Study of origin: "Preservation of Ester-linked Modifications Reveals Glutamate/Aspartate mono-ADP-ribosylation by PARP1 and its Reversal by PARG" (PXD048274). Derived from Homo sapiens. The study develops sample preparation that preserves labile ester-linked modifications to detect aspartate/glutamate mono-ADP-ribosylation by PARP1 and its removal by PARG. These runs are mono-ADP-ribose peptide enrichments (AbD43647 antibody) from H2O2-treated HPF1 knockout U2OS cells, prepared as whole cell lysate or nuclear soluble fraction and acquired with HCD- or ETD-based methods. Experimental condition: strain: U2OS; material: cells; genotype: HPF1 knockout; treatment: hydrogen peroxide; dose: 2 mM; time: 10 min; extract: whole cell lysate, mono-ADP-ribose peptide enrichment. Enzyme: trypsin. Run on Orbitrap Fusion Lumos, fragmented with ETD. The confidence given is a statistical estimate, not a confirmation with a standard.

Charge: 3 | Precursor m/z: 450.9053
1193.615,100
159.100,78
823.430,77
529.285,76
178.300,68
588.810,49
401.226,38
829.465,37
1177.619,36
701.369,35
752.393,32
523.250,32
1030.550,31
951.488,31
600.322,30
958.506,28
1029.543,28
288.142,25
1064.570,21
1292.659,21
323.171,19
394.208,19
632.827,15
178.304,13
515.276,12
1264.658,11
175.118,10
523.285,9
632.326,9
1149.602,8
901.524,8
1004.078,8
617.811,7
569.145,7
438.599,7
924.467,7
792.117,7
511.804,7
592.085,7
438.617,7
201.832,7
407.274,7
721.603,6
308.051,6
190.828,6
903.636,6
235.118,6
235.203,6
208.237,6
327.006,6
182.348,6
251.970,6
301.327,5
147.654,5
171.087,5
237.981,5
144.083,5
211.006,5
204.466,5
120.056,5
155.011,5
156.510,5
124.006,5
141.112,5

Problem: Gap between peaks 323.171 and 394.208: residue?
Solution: Spacing 71.037 -> alanine (A), residue mass 71.037.

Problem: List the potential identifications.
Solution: {"ASFAEKTAQLER": "99%"}

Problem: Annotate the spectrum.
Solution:
* 159.10 = z1
* 175.12 = y1
* 288.14 = z2
* 323.17 = c3
* 394.21 = c4
* 401.23 = z3
* 515.28 = z9^2
* 523.25 = c5
* 529.29 = z4
* 588.81 = z10^2
* 600.32 = z5
* 632.33 = z11^2
* 701.37 = z6
* 752.39 = c7
* 823.43 = c8
* 829.47 = z7
* 951.49 = c9
* 958.51 = z8
* 1029.54 = z9
* 1030.55 = z9+H
* 1064.57 = c10
* 1177.62 = z10+H
* 1193.62 = c11
* 1264.66 = z11+H

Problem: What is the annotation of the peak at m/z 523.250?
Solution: The peak at m/z 523.250 comes from c5, that is, the first 5 residues (ASFAE), charge 1+.

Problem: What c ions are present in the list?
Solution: c3, c4, c5, c7, c8, c9, c10 and c11.

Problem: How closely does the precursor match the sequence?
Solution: With a calculated m/z of 450.9053, the error comes to +0.1 ppm.

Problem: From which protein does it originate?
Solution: Plectin (PLEC, Q15149), residues 1720 to 1731.